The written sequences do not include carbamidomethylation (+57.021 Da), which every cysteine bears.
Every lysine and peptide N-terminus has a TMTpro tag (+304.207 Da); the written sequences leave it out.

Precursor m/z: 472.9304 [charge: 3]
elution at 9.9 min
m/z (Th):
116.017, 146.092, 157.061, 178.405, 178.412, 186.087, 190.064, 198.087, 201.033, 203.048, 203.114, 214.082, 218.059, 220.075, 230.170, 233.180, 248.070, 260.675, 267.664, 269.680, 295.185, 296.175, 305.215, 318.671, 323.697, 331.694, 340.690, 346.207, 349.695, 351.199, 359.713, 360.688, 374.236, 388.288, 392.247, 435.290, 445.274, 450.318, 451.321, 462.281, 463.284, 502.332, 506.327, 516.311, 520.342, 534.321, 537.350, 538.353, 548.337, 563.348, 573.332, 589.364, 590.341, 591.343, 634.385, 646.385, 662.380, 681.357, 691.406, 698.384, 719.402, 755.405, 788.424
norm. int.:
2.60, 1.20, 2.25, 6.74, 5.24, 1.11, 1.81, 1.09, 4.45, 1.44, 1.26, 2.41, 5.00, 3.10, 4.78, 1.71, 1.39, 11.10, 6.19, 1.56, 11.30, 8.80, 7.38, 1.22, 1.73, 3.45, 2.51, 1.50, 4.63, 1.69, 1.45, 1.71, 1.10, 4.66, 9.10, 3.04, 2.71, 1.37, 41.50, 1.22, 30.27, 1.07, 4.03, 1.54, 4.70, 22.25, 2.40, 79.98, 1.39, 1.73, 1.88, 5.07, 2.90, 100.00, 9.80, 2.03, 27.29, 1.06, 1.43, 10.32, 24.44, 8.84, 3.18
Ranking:
* SAAGAGCSK (prob. 0.99)
Modified residues: only the fixed ones
Molecular formula: C46[13C]14H103N13[15N]4O19S
Monoisotopic mass: 1415.7688 Da
Bond coverage: 8 of 8
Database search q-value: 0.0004
Protein: rRNA methyltransferase 3, mitochondrial (MRM3, Q9HC36)
Protein positions: 229-237
Observed mass: 1415.769 Da
Order taken from the database: none
Assigned peaks: 186.087 int(GAG) | 190.064 int(GC-CO) | 218.059 int(GC) | 220.075 int(CS-CO) | 248.070 int(CS) | 260.675 y2-H2O++ | 269.680 y2++ | 305.215 intact tag | 340.690 y3-H2O++ | 349.695 y3++ | 392.247 b1+ | 435.290 a2+ | 445.274 b2-H2O+ | 451.321 y1+ | 463.284 b2+ | 506.327 a3+ | 516.311 b3-H2O+ | 520.342 y2-H2O+ | 534.321 b3+ | 538.353 y2+ | 563.348 a4+ | 573.332 b4-H2O+ | 591.343 b4+ | 634.385 a5+ | 662.380 b5+ | 681.357 y3-NH3+ | 691.406 a6+ | 698.384 y3+ | 719.402 b6+ | 755.405 y4+

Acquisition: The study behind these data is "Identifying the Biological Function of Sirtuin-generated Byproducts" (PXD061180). The material is from Homo sapiens. Experimental condition: strain: HCT116; material: cell lysate; extract: soluble fraction after 48-58 °C heat gradient; multiplexed treatments: water control, O-acetyl-ADP-ribose, ADP-ribose, nicotinamide, NAD, AMP (1 mM each). Protease: trypsin. Acquisition: HCD on Orbitrap Fusion Lumos.